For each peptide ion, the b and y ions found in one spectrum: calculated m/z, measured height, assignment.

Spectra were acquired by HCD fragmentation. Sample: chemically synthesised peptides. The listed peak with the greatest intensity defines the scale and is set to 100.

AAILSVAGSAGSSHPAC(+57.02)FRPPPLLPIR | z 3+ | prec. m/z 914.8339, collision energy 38
-----
MZ 143.08 INT 15 <b2>
MZ 175.12 INT 64 <y1>
MZ 256.17 INT 77 <b3>
MZ 369.25 INT 8 <b4>
MZ 385.26 INT 21 <y3>
MZ 456.28 INT 8 <b5>
MZ 767.44 INT 34 <y13²⁺>
MZ 805.53 INT 7 <y7>
MZ 835.97 INT 17 <y14²⁺>
MZ 902.58 INT 54 <y8>
MZ 923.00 INT 6 <y16²⁺>
MZ 951.51 INT 28 <y17²⁺>
MZ 987.03 INT 25 <y18²⁺>
MZ 1030.55 INT 19 <y19²⁺>
MZ 1059.06 INT 60 <y20²⁺>
MZ 1094.58 INT 100 <y21²⁺>
MZ 1144.11 INT 20 <y22²⁺>
MZ 1179.62 INT 6 <b24²⁺>
MZ 1187.63 INT 47 <y23²⁺>
-----

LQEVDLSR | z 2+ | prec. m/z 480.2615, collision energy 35
-----
MZ 175.12 INT 59 <y1>
MZ 242.15 INT 34 <b2>
MZ 371.19 INT 13 <b3>
MZ 375.24 INT 38 <y3>
MZ 490.26 INT 29 <y4>
MZ 589.33 INT 35 <y5>
MZ 718.37 INT 100 <y6>
MZ 846.43 INT 13 <y7>
-----

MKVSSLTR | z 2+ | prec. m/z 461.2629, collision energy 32
-----
MZ 175.12 INT 6 <y1>
MZ 260.14 INT 18 <b2>
MZ 276.17 INT 1 <y2>
MZ 359.21 INT 14 <b3>
MZ 389.25 INT 2 <y3>
MZ 395.74 INT 18 <y7²⁺>
MZ 446.24 INT 1 <b4>
MZ 476.28 INT 8 <y4>
MZ 563.31 INT 59 <y5>
MZ 646.36 INT 1 <b6>
MZ 662.38 INT 100 <y6>
MZ 747.41 INT 1 <b7>
MZ 790.48 INT 11 <y7>
-----

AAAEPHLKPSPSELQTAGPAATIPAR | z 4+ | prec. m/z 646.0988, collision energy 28
-----
MZ 143.08 INT 14 <b2>
MZ 172.11 INT 7 <y3²⁺>
MZ 175.12 INT 9 <y1>
MZ 214.12 INT 13 <b3>
MZ 228.65 INT 3 <y4²⁺>
MZ 246.16 INT 2 <y2>
MZ 279.17 INT 1 <y5²⁺>
MZ 314.69 INT 2 <y6²⁺>
MZ 343.16 INT 17 <b4>
MZ 343.21 INT 95 <y3>
MZ 398.74 INT 100 <y8²⁺>
MZ 409.73 INT 1 <b8²⁺>
MZ 427.25 INT 28 <y9²⁺>
MZ 439.23 INT 1 <b13³⁺>
MZ 456.29 INT 38 <y4>
MZ 462.77 INT 1 <y10²⁺>
MZ 476.92 INT 3 <b14³⁺>
MZ 501.77 INT 1 <b10²⁺>
MZ 519.61 INT 9 <b15³⁺>
MZ 550.30 INT 1 <b11²⁺>
MZ 553.29 INT 12 <b16³⁺>
MZ 557.34 INT 99 <y5>
MZ 576.97 INT 3 <b17³⁺>
MZ 593.81 INT 1 <b12²⁺>
MZ 595.98 INT 12 <b18³⁺>
MZ 628.38 INT 80 <y6>
MZ 652.01 INT 8 <b20³⁺>
MZ 658.34 INT 14 <b13²⁺>
MZ 675.68 INT 3 <b21³⁺>
MZ 690.36 INT 9 <b7>
MZ 699.41 INT 39 <y7>
MZ 709.37 INT 6 <b22³⁺>
MZ 714.88 INT 19 <b14²⁺>
MZ 778.91 INT 31 <b15²⁺>
MZ 779.41 INT 27 <b24³⁺>
MZ 796.47 INT 36 <y8>
MZ 818.45 INT 4 <b8>
MZ 829.43 INT 29 <b16²⁺>
MZ 837.45 INT 1 <y25³⁺>
MZ 853.49 INT 38 <y9>
MZ 864.95 INT 19 <b17²⁺>
MZ 893.46 INT 83 <b18²⁺>
MZ 924.53 INT 5 <y10>
MZ 941.99 INT 1 <b19²⁺>
MZ 977.51 INT 9 <b20²⁺>
MZ 1002.54 INT 2 <b10>
MZ 1013.02 INT 3 <b21²⁺>
MZ 1025.57 INT 4 <y11>
MZ 1063.55 INT 3 <b22²⁺>
MZ 1315.66 INT 3 <b13>
MZ 1428.75 INT 2 <b14>
-----

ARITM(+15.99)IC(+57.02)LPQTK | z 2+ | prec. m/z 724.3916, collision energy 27
-----
MZ 147.11 INT 20 <y1>
MZ 248.16 INT 41 <y2>
MZ 431.72 INT 9 <b7²⁺>
MZ 473.27 INT 95 <y4>
MZ 488.26 INT 7 <b8²⁺>
MZ 586.36 INT 8 <y5>
MZ 651.34 INT 7 <b11²⁺>
MZ 746.39 INT 7 <y6>
MZ 862.43 INT 14 <b7>
MZ 975.51 INT 100 <b8>
MZ 1006.51 INT 4 <y8>
MZ 1107.55 INT 6 <y9>
MZ 1200.62 INT 28 <b10>
MZ 1301.67 INT 14 <b11>
-----